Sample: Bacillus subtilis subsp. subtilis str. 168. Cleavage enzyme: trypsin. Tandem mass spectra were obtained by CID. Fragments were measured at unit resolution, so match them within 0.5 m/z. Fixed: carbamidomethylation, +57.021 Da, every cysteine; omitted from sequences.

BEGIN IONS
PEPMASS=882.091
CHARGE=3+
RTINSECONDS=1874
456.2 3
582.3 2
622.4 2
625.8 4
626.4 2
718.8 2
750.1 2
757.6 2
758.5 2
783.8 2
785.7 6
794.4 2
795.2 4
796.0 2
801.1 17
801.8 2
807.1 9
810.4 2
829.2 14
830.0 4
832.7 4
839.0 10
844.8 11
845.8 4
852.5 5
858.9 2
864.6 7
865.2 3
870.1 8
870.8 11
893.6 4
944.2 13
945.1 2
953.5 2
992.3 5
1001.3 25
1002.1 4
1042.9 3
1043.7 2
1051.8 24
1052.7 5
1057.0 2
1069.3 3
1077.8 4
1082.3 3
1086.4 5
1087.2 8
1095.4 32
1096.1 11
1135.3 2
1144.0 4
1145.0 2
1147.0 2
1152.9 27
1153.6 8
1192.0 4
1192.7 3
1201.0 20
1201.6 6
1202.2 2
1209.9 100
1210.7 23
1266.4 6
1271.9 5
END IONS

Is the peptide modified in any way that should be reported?
No, none.

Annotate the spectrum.
785.7: y14(2+), 829.2: y15(2+) +S, 893.6: y16(2+) +E, 944.2: y17(2+) +T, 1001.3: y18(2+) +N, 1051.8: y19(2+) +T, 1095.4: y20(2+) +S, 1152.9: y21(2+) +D, 1209.9: y22(2+) +N, 807.1: y22(3+), 844.8: y23(3+) +L, 456.2: b4, 1201.0: y22-H2O(2+) or y22-NH3(2+)

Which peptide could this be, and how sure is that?
ILNDSTNTESGYVSNQTRTDLMGK - confident, 99%

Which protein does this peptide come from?
Membrane protein NfeD1b (nfeD1, P54465), residues 363 to 386.

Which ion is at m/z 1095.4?
m/z 1095.4, ion y20(2+), the last 20 residues (STNTESGYVSNQTRTDLMGK), charge 2+.

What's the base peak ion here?
m/z 1209.9 = y22(2+); the last 22 residues (NDSTNTESGYVSNQTRTDLMGK), charge 2+.